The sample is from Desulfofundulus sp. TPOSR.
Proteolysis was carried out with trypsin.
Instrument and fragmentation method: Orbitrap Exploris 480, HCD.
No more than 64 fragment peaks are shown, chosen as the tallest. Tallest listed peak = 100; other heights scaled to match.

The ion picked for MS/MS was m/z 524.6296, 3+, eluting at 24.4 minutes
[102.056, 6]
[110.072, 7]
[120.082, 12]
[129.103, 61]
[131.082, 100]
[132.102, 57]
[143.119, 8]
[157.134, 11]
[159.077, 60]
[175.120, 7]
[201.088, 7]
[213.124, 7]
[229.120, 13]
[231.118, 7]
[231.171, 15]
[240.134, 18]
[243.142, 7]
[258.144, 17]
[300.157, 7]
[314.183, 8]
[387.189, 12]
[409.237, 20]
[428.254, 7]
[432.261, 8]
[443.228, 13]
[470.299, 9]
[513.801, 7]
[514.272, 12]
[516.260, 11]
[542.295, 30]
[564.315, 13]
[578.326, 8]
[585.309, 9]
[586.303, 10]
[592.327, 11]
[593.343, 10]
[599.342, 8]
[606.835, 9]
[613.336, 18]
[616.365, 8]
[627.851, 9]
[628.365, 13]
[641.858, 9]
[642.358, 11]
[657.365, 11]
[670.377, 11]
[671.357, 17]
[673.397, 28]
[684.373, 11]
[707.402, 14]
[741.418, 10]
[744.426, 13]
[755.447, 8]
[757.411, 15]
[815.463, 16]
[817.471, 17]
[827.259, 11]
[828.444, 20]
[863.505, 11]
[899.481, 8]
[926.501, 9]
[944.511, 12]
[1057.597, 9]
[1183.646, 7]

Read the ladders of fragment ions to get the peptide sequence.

The neutral mass calculated from the precursor m/z 524.6296 and charge 3+ is 1570.867 Da.

The y-ion series, read from the C-terminus, with a start of 19.018 (water plus a proton):
y1 132.102: +113.084 = L/I
y2 231.171: +99.069 = V
y(n) 616.365: +385.194 = unidentified residues
y(n) 673.397: +57.032 = G
y(n) 744.426: +71.029 = A
y(n) 815.463: +71.037 = A
y(n) 944.511: +129.048 = E
y(n) 1057.597: +113.086 = L/I
Remainder from the last y ion to MH+: 514.28 = unidentified residues

In the b series, reading runs from the N-terminus and begins at a proton (1.007):
b2 159.077: +158.070 = a gap that could be A + S, or G + T
b3 258.144: +99.067 = V
b4 387.189: +129.045 = E
b6 628.365: +241.176 = a gap that could be K + L/I
b7 757.411: +129.046 = E
b8 828.444: +71.033 = A
b9 899.481: +71.037 = A

Given the precursor mass, the b ion at 387.189 and the y ion at 1057.597 break bonds that are 128.10 apart: K

Sequence with mass gaps: [158.070]VEKLEAAG[385.194]VL. Read L as L or I.

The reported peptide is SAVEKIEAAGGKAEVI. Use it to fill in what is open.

158.070 Da is SA, whose residues add up to 158.069.
385.194 Da is GKAE, whose residues add up to 385.196.
Its calculated mass is 1570.857 Da, and the precursor gives 1570.867.

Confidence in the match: near certain
Fragment matches: 102.056: imm. E; 131.082: a2; 132.102: y1; 159.077: b2; 201.088: internal-EA; 229.120: internal-VE; 231.171: y2; 240.134: b3-H2O; 258.144: b3; 300.157: internal-AVE; 314.183: internal-AGGK; 387.189: b4; 428.254: internal-AVEK; 470.299: internal-VEKI; 593.343: y12 2+; 599.342: y6-NH3; 606.835: b13 2+; 616.365: y6; 628.365: b6; 671.357: b14 2+; 673.397: y7; 707.402: y14 2+; 744.426: y8; 757.411: b7; 815.463: y9; 828.444: b8; 899.481: b9; 926.501: y10-H2O; 944.511: y10; 1057.597: y11